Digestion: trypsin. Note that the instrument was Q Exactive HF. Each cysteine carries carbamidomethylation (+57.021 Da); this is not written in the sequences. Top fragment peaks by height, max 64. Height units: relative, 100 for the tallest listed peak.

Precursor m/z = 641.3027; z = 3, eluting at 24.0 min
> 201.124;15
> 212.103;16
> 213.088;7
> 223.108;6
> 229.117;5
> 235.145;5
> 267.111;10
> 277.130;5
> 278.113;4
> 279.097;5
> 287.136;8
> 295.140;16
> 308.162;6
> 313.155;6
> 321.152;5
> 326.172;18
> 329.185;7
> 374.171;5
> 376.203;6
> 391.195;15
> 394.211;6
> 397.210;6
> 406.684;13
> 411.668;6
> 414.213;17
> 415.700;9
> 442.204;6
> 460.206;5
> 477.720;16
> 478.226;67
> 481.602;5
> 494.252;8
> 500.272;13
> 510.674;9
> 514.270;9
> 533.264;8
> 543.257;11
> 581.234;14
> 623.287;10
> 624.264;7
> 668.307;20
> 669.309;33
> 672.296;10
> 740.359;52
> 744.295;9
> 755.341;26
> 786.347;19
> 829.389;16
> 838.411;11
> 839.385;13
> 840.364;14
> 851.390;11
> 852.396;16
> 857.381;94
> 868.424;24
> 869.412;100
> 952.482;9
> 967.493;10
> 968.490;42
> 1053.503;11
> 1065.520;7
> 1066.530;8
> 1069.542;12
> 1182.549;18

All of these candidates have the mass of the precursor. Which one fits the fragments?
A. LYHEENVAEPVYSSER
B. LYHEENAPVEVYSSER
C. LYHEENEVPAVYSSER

B

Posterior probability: 0.99
Assigned peaks: internal VE-CO at 201.124, internal VE at 229.117, internal HE at 267.111, y2-NH3 at 287.136, internal PVE-H2O at 308.162, y5++ at 321.152, internal PVE at 326.172, y3-NH3 at 374.171, y3 at 391.195, internal APVE at 397.210, b3 at 414.213, b8++ at 477.720, y4 at 478.226, y9++ at 533.264, b4 at 543.257, y5-H2O at 623.287, y5-NH3 at 624.264, b5 at 672.296, y6 at 740.359, b6 at 786.347, a7 at 829.389, b7-NH3 at 840.364, y7-H2O at 851.390, b7 at 857.381, y7 at 869.412, b9 at 1053.503, y9 at 1065.520, y9 13C at 1066.530, b10 at 1182.549